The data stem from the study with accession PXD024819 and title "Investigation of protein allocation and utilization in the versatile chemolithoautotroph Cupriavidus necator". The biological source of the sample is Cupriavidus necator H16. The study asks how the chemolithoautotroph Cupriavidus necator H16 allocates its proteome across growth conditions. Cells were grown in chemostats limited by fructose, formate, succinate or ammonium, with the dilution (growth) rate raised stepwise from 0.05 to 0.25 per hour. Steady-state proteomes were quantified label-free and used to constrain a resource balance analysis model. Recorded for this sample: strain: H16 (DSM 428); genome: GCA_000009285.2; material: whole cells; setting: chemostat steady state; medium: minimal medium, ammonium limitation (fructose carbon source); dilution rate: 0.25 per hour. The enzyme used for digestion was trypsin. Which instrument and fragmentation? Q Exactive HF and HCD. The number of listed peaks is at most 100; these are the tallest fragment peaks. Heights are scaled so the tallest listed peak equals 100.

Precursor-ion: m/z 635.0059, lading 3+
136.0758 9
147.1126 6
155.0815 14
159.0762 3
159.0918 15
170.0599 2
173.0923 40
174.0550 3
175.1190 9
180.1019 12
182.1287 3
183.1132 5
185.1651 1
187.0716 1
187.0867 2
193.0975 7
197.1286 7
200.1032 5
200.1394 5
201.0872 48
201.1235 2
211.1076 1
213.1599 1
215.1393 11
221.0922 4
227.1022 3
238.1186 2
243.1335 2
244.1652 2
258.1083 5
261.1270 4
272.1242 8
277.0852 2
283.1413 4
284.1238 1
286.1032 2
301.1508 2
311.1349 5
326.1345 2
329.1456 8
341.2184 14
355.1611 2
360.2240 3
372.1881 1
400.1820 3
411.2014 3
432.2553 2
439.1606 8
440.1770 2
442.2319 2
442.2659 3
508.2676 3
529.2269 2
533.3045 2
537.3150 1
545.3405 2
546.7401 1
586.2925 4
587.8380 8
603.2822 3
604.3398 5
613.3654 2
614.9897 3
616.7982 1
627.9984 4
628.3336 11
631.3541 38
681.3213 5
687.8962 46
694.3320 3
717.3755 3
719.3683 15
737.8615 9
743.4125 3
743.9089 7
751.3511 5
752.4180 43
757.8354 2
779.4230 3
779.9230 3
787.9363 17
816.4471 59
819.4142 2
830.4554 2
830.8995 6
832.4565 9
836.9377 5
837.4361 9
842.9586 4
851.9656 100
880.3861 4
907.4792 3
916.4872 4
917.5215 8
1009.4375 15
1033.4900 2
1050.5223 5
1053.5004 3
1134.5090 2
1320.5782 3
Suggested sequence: AEAGAEISTRPFQLVTGR - 0.99
Molecular formula: C82H135N25O27; Calculated monoisotopic mass: 1901.9959 Da; Explained intensity: 65%; Bond coverage: 13 of 17; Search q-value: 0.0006; From protein: S-(hydroxymethyl)glutathione dehydrogenase (adhC, Q0K1Y8); Location: 289-306; Organism: Cupriavidus necator; Observed mass: 1901.996 Da; Residues whose order the peaks leave open: P11-Q13, V15-G17
Fragment assignments: 851.9656 y16^2, 816.4471 y15^2, 201.0872 b2, 687.8962 y12^2, 752.4180 y13^2, 173.0923 a2, 631.3541 y11^2, 787.9363 y14^2, 341.2184 internal-QLV, 215.1393 internal-EI-CO, 175.1190 y1, 587.8380 y10^2, 329.1456 b4, 272.1242 b3, 917.5215 y8, 743.9089 y13-NH3^2, 258.1083 internal-EAG, 311.1349 b4-H2O, 183.1132 internal-IS-H2O, 200.1032 internal-AGA, 916.4872 y17^2, 842.9586 y16-H2O^2, 779.9230 y14-NH3^2 iso1, 743.4125 y13-H2O^2, 907.4792 y17-H2O^2, 442.2659 internal-QLVT, 159.0762 internal-TG, 779.4230 y14-NH3^2, 400.1820 b5, 545.3405 y5, 432.2553 y4, 301.1508 a4, 243.1335 internal-EI, 201.1235 internal-IS, 529.2269 b6, 185.1651 internal-LV-CO, 372.1881 a5, 213.1599 internal-LV, 537.3150 y9^2